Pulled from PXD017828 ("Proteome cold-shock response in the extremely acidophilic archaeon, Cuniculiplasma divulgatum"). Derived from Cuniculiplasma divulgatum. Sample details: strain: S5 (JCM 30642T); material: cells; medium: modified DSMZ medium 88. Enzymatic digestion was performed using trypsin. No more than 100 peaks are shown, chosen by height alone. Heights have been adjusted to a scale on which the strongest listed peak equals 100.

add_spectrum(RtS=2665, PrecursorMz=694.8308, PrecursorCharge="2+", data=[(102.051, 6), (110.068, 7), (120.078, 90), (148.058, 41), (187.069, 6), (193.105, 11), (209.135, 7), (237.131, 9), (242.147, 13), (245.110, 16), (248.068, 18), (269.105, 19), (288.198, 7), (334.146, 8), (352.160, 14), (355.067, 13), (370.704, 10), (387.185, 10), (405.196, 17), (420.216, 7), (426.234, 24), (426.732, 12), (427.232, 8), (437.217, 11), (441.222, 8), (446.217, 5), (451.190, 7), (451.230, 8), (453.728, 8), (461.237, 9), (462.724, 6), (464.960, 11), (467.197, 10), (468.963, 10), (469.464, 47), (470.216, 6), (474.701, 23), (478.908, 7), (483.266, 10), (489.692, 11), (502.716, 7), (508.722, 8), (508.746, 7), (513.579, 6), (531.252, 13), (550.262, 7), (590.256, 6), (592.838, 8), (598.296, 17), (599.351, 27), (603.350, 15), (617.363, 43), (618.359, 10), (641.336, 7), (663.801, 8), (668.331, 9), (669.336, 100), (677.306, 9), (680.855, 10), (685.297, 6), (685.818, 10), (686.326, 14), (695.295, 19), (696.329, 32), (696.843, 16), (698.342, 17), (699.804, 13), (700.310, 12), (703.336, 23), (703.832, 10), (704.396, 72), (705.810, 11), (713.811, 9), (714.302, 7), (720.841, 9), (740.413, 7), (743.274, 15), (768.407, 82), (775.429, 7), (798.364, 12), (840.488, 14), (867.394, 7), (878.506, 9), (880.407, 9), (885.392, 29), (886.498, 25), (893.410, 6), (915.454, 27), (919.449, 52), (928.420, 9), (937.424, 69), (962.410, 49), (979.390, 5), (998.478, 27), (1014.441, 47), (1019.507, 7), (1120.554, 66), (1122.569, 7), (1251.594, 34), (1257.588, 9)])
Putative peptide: HMTEDEILSASR (highly likely, 90%)
Monoisotopic mass: 1387.6402 Da
Explained intensity: 11%
Bond coverage: 6 of 11
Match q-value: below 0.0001
From protein: 2-oxoglutarate synthase subunit KorA (CPM_1378, A0A1N5VI61)
Residues the ladder does not order: E4-D5, S9-R12
Peak annotations: {"420.216": "y4", "775.429": "y7", "1019.507": "y9", "1120.554": "y10", "1251.594": "y11", "269.105": "b2", "743.274": "b6", "437.217": "y8-17^2", "685.818": "p-18^2", "686.326": "p-17^2"}